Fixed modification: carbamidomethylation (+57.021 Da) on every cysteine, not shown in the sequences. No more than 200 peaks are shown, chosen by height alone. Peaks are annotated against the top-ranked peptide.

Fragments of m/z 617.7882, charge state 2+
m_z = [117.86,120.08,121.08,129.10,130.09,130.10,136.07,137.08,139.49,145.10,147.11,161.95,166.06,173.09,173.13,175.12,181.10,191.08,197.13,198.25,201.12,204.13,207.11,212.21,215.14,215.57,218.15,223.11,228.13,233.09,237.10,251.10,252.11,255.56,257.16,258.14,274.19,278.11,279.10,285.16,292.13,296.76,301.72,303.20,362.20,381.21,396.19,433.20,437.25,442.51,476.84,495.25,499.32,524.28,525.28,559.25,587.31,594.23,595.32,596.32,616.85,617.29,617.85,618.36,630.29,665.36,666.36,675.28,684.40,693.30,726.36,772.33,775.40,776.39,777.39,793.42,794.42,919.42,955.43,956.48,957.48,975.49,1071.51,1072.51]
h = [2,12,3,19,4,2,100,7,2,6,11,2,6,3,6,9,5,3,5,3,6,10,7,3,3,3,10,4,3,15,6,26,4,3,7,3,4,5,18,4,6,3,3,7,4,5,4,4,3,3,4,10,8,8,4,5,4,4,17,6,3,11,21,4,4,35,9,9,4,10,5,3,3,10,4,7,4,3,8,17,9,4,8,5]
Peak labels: 147.11 [y1+ +K]; 218.15 [y2+ +A]; 381.21 [y3+ +Y]; 495.25 [y4+ +N]; 665.36 [y6+ +GL]; 793.42 [y7+ +Q]; 956.48 [y8+ +Y]; 1071.51 [y9+ +D]; 279.10 [b2+ +YD]; 129.10 [y1-H2O+]; 130.09 [y1-NH3+]; 201.12 [y2-NH3+]; 776.39 [y7-NH3+]; 251.10 [a2+]; 228.13 [int. LN]; 278.11 [int. NY]; 285.16 [int. GLN]; 292.13 [int. YQ]; 136.07 [Y immonium]; 130.10 [y1-H2O+ isotope]; 137.08 [Y immonium isotope]; 252.11 [a2+ isotope]; 666.36 [y6+ isotope]; 777.39 [y7-NH3+ isotope]; 794.42 [y7+ isotope]; 957.48 [y8+ isotope]; 1072.51 [y9+ isotope]
Interpretation: YDYQGLNYAK (confident)
Formula: C57H79N13O18 | Error: -3.8 ppm | Backbone bonds with an ion: 8 of 9 | Protein's organism: Flavobacterium johnsoniae | Neutral mass: 1233.562 Da | Order not fixed by the main ion series: G5-L6

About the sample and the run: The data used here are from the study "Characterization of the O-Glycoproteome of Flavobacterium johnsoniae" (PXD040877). The sample under study is from Flavobacterium johnsoniae UW101. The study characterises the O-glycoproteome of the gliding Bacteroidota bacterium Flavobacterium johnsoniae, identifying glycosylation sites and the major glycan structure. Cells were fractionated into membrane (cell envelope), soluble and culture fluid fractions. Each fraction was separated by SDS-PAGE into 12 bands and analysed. Sample conditions: strain: UW101; extract: SDS-PAGE gel bands, trypsin digest. Digest: trypsin. Spectra were acquired on Orbitrap Fusion Lumos.